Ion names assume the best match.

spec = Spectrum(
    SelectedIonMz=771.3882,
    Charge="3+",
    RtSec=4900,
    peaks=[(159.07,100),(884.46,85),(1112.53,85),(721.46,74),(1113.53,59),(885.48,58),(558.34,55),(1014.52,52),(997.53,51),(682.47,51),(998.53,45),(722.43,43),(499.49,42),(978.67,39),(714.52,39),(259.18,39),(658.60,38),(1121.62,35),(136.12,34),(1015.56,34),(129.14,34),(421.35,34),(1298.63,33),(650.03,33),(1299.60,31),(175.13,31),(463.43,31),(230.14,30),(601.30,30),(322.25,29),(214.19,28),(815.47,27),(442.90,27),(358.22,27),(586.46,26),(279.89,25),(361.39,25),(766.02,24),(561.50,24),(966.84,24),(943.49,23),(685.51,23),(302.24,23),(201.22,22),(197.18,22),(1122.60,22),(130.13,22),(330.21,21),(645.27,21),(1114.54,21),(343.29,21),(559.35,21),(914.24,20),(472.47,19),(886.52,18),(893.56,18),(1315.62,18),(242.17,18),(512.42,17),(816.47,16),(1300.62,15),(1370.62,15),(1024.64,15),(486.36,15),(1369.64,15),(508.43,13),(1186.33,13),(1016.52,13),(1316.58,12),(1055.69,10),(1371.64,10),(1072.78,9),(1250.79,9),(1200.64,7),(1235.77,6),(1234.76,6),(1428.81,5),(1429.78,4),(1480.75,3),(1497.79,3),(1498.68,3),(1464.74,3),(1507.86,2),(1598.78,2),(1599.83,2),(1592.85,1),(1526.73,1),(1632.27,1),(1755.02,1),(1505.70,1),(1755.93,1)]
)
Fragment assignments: y1 +R = 175.13; y2 +F = 322.25; y3 +V = 421.35; y4 +H = 558.34; y4 2+ = 279.89; y5 +Y = 721.46; y5 2+ = 361.39; y6 +Y = 884.46; y6 2+ = 442.90; y7 +L = 997.53; y8 +D = 1112.53; y9 +W = 1298.63; y9 2+ = 650.03; y10 +A = 1369.64; y10 2+ = 685.51; y11 +Q = 1497.79; y12 +T = 1598.78; y14 2+ +DL = 914.24; b3 +SGN = 259.18; b4 +V = 358.22; b5 +K = 486.36; b6 +D = 601.30; b7 +L = 714.52; b8 +T = 815.47; b9 +Q = 943.49; b9 2+ = 472.47; b10 +A = 1014.52; b11 +W = 1200.64; b12 +D = 1315.62; b12 2+ = 658.60; b13 +L = 1428.81; y11-NH3 = 1480.75; b3-NH3 = 242.17; b9-H2O 2+ = 463.43; a4 = 330.21; immonium Y = 136.12; immonium W = 159.07; y4 13C = 559.35; y5 13C = 722.43; b8 13C = 816.47; y6 13C = 885.48; b10 13C = 1015.56; y8 13C = 1113.53; y9 13C = 1299.60; b12 13C = 1316.58; y10 13C = 1370.62; b13 13C = 1429.78; y11 13C = 1498.68; y12 13C = 1599.83
Possible identities:
* SGNVKDLTQAWDLYYHVFR: secure
Modified residues: none
Error: +1.8 ppm
Explained intensity: 66%
Bonds covered: 16 of 18
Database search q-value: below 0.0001
Protein: Serine/threonine-protein kinase mTOR (MTOR, P42345)
Residues: 2091-2109
Residues whose order the peaks leave open: S1-N3

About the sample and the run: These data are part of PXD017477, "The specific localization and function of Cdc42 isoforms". Species of origin: Homo sapiens. The sample: strain: HEK; material: cell lysate; extract: GFP-Trap immunoprecipitation, on-bead trypsin/LysC digest; time: 2 days after transfection. Protease for the digest: trypsin. Precursors were fragmented using HCD; instrument: Orbitrap Fusion. Fragment tolerance: 0.5 m/z.